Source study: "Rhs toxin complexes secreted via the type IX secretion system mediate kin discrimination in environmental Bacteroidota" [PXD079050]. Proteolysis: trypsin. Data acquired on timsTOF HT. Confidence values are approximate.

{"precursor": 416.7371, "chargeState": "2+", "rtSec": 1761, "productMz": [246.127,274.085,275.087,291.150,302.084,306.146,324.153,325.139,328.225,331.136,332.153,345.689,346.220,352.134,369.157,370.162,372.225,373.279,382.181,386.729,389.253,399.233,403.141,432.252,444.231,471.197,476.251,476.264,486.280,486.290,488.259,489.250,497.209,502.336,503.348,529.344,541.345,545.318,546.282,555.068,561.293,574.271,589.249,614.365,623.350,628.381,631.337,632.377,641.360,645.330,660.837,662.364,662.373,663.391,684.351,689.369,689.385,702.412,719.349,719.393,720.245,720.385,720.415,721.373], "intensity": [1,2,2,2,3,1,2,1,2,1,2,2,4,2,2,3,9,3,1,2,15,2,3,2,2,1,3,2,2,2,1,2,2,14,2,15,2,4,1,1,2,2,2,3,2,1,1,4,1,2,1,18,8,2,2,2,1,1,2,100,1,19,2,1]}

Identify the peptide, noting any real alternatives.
{"IGC[+57.0215]LLTR": "probable, 95%"}

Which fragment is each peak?
LLT internal	328.225
y_3-NH3	372.225
y_3	389.253
b_4	444.231
C[+57.0215]LLT internal	488.259
y_4	502.336
y_5-NH3	645.330
y_5	662.364
y_6	719.393

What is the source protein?
Pyridoxal phosphate-dependent aminotransferase (D1632_16135, A0A3M7L917), residues 246 to 252.

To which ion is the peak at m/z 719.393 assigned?
Peak at m/z 719.393, assigned y_6: the last 6 residues (GCLLTR), charge 1+.

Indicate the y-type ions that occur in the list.
y3, y4, y5 and y6.

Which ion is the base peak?
m/z 719.393 is due to y_6, that is, the last 6 residues (GCLLTR), charge 1+.